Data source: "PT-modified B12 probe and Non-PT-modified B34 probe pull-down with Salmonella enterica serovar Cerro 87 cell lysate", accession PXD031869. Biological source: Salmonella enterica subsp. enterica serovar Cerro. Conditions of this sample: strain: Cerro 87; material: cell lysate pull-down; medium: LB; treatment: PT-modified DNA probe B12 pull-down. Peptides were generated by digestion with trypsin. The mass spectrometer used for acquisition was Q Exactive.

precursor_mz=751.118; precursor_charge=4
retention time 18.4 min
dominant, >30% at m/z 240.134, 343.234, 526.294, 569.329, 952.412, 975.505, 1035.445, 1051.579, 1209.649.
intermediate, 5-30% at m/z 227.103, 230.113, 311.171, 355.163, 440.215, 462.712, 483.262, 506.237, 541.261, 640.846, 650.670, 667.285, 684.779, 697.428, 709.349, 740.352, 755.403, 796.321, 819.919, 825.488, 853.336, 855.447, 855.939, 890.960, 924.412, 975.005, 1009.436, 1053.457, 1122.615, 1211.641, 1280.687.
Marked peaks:
- 343.234: y3+
- 569.329: y5+
- 697.428: y6+
- 825.488: y7+
- 1051.579: y9+
- 526.294: y9++
- 1122.615: y10+
- 1209.649: y11+
- 1280.687: y12+
- 640.846: y12++
- 755.403: y14++
- 819.919: y15++
- 855.447: y16++
- 890.960: y17++
- 975.005: y19++
- 667.285: b6+
- 796.321: b7+
- 853.336: b8+
- 952.412: b9+
- 1053.457: b10+
- 1035.445: b10-H2O+
- 924.412: a9+
- 227.103: PE internal
- 230.113: TQ internal
- 240.134: PAA internal
- 311.171: PAAA internal
- 355.163: PEQ internal
- 440.215: PAAAE internal
- 541.261: PAAAET internal
- 709.349: PEQKPE internal
- 975.505: y19++ 13C
Sequences that fit:
* GNETQHEGVTPAAAETQASAPEQKPEPVK (very strong)
Modifications: none
Formula: C126H201N37O48
Theoretical neutral mass: 3000.4425 Da
Explained intensity: 87%